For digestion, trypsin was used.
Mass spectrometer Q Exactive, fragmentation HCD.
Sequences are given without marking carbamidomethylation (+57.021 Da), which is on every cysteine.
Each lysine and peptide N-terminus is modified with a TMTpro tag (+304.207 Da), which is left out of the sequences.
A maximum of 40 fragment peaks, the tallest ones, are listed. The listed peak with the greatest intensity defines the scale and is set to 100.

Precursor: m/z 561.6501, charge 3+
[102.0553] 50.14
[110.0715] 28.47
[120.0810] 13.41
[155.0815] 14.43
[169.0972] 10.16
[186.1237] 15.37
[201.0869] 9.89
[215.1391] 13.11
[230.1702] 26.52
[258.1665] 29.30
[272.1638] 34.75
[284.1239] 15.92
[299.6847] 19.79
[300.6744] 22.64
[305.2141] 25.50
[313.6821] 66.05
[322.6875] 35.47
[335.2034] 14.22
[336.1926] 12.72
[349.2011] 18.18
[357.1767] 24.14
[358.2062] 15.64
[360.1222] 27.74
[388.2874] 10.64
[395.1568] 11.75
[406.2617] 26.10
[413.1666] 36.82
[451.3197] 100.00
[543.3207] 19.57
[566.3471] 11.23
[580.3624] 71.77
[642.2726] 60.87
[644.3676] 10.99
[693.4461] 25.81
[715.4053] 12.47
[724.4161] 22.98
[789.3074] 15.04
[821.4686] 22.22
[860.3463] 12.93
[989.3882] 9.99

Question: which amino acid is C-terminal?
That is lysine (K).

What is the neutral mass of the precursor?
1681.928 Da, found by subtracting 1.00728 from the m/z and multiplying the difference by 3.

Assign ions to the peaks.
451.3197 → y1 +K
566.3471 → y2 +D
724.4161 → y4 +GT
821.4686 → y5 +P
406.2617 → b1 +T
543.3207 → b2 +H
272.1638 → b2++
644.3676 → b3 +T
322.6875 → b3++
715.4053 → b4 +A
358.2062 → b4++
313.6821 → b3-H2O++
349.2011 → b4-H2O++
155.0815 → internal PG
110.0715 → imm H
120.0810 → imm F
305.2141 → cleaved tag

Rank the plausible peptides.
THTAFPGTDK
ID confidence: confident, 99%

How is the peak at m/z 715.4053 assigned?
Ion: b4. m/z: 715.4053. Corresponds to the first 4 residues (THTA), charge 1+.